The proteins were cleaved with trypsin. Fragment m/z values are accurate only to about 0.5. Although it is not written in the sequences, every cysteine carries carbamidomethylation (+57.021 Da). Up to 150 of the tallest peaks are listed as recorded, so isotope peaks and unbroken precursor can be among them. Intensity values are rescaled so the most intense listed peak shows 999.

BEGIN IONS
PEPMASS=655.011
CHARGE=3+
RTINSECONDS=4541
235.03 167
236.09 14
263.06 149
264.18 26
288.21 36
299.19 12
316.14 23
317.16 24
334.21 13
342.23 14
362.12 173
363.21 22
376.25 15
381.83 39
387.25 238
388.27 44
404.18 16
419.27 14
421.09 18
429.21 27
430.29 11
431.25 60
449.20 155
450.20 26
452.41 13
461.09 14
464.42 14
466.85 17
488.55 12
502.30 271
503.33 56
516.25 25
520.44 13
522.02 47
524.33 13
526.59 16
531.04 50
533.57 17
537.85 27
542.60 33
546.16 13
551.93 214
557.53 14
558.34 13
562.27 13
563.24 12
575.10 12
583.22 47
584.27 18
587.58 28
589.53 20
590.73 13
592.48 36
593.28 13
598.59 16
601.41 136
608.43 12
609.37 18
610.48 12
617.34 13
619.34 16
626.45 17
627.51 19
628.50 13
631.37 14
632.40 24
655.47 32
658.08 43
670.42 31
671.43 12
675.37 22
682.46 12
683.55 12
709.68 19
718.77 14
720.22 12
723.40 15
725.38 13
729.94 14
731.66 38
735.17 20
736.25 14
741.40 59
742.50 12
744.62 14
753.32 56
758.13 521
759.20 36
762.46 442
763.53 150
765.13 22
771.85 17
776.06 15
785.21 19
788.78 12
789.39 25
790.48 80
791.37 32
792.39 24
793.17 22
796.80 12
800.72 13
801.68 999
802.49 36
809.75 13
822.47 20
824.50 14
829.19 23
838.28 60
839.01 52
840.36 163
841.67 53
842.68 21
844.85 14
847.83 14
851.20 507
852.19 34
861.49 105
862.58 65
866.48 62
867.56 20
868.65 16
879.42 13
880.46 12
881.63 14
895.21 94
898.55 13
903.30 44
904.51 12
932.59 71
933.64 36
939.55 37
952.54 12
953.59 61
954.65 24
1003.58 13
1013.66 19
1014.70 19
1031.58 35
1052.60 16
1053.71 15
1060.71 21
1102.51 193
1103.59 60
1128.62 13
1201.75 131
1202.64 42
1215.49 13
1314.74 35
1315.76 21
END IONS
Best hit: DFVSPEDIQAVLFDVLR [99%]
Modified residues: none
Calculated mass: 1962.0098 Da
Intensity explained: 67%
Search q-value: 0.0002
Observed mass: 1962.011 Da
Ion assignments: a2 235.03, b2 263.06, y2 288.21, b3 362.12, b3 M+1 363.21, y3 387.25, y3 M+1 388.27, b4 449.20, b4 M+1 450.20, y4 502.30, y4 M+1 503.33, b9++ 516.25, b10++ 551.93, b11++ 601.41, b6 675.37, y13++ 758.13, y6 762.46, y6 M+1 763.53, b7 790.48, b7 M+1 791.37, y14++ 801.68, y15++ 851.20, y7 861.49, y7 M+1 862.58, b16++ 895.21, y8 932.59, y8 M+1 933.64, b9 1031.58, y9 1060.71, b10 1102.51, b10 M+1 1103.59, b11 1201.75, b11 M+1 1202.64, b12 1314.74, b12 M+1 1315.76